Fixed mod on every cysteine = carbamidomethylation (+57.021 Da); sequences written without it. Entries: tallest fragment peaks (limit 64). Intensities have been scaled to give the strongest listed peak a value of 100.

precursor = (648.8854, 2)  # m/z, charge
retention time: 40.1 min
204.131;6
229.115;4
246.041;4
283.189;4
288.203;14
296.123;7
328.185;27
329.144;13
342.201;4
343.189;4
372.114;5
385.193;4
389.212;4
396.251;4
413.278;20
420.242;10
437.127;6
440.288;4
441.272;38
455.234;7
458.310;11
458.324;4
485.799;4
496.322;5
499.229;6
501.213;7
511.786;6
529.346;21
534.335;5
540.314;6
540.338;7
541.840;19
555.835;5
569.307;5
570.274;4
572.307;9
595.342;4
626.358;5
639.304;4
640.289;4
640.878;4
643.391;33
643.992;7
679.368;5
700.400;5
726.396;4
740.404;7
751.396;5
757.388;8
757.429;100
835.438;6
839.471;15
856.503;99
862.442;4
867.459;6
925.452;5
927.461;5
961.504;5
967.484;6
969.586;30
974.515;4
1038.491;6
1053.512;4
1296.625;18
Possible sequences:
1. VDILVNNAGIIR	almost certain
Chemical formula: C57H101N17O17
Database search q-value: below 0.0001
Protein: 2-dehydro-3-deoxy-D-gluconate 5-dehydrogenase (CCNA_01559, A0A0H3C8A2)
Residues: 85-96
Taxon: Caulobacter vibrioides
Annotation:
* 757.43 = y7
* 856.50 = y8
* 441.27 = b4
* 643.39 = y6
* 969.59 = y9
* 328.19 = b3
* 529.35 = y5
* 413.28 = a4
* 541.84 = y10(2+)
* 839.47 = b8
* 288.20 = y2
* 458.31 = y4
* 420.24 = y8-NH3(2+)
* 740.40 = y7-NH3
* 540.34 = b5
* 751.40 = b7-NH3
* 626.36 = y6-NH3
* 342.20 = internal DIL
* 440.29 = internal ILVN

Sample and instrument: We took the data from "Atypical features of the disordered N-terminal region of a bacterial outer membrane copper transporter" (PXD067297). This one is from Caulobacter vibrioides NA1000. Cleavage enzyme: trypsin. Mass spectrometer: timsTOF Pro.